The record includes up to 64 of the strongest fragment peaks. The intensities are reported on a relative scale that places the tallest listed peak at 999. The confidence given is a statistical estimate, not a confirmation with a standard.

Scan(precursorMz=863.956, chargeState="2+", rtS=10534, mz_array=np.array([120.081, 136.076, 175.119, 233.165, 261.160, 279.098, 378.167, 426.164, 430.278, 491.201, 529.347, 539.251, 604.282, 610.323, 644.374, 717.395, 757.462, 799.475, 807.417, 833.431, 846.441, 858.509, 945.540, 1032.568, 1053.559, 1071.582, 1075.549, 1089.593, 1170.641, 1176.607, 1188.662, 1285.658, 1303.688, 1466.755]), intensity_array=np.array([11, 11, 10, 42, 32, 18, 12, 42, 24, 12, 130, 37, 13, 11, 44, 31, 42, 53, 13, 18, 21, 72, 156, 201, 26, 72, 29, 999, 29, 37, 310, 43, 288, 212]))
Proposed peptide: LFYDVGSSTIDVGVVR [very high]
Chemical formula: C78H123N19O25 | Calculated mass: 1725.8938 Da | Explained intensity: 91%
Identified fragments: 1089.593 -> y11; 1188.662 -> y12; 1303.688 -> y13; 1466.755 -> y14; 1032.568 -> y10; 945.540 -> y9; 529.347 -> y5; 858.509 -> y8; 1071.582 -> y11-18; 644.374 -> y6; 233.165 -> a2; 757.462 -> y7; 426.164 -> internal-FYD; 539.251 -> b4; 261.160 -> b2; 1170.641 -> y12-18; 430.278 -> y4; 279.098 -> internal-YD; 807.417 -> y15^2; 378.167 -> internal-YDV; 120.081 -> imm. F; 136.076 -> imm. Y; 175.119 -> y1

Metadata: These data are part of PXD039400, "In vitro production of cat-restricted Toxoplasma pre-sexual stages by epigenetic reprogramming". Organisms in this study: Homo sapiens and Toxoplasma gondii RH. Proteins were cut into peptides with trypsin. The instrument in this experiment was Q Exactive HF.